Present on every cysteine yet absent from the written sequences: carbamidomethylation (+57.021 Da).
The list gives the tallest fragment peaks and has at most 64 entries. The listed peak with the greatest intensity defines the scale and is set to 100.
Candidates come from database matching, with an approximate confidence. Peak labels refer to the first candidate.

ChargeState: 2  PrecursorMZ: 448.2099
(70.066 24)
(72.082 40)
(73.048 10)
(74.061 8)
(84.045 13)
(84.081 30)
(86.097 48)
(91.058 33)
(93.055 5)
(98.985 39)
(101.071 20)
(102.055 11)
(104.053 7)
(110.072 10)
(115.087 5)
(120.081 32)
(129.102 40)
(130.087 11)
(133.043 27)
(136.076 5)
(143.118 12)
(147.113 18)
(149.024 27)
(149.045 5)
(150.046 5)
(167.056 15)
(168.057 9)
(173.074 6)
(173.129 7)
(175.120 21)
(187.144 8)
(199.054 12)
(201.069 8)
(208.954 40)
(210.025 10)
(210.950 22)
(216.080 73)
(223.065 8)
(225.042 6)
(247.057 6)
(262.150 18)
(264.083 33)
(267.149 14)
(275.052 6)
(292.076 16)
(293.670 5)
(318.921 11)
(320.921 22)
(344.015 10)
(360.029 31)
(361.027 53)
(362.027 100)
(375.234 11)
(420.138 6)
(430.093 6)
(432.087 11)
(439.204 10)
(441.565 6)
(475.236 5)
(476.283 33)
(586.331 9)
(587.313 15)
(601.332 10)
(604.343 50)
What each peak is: 175.120 -> y1 +R; 262.150 -> y2 +S; 375.234 -> y3 +L; 476.283 -> y4 +T; 604.343 -> y5 +Q; 292.076 -> b2 +CM; 420.138 -> b3 +Q; 586.331 -> y5-H2O; 587.313 -> y5-NH3; 293.670 -> y5-H2O^2; 133.043 -> a1; 264.083 -> a2; 439.204 -> precursor-H2O^2; 74.061 -> Imm-T; 84.045 -> Imm-Q-NH3; 86.097 -> Imm-L/I; 101.071 -> Imm-Q; 104.053 -> Imm-M
Putative IDs: {"CMQTLSR": "secure, 99%"}
Calculated monoisotopic mass: 894.4052 Da; Explained intensity: 28%; Bonds covered: 5 of 6; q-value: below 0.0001; Measured neutral mass: 894.405 Da

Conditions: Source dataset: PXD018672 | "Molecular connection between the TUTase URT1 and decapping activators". In terms of species, the sample is from Arabidopsis thaliana. The proteins underwent trypsin digestion.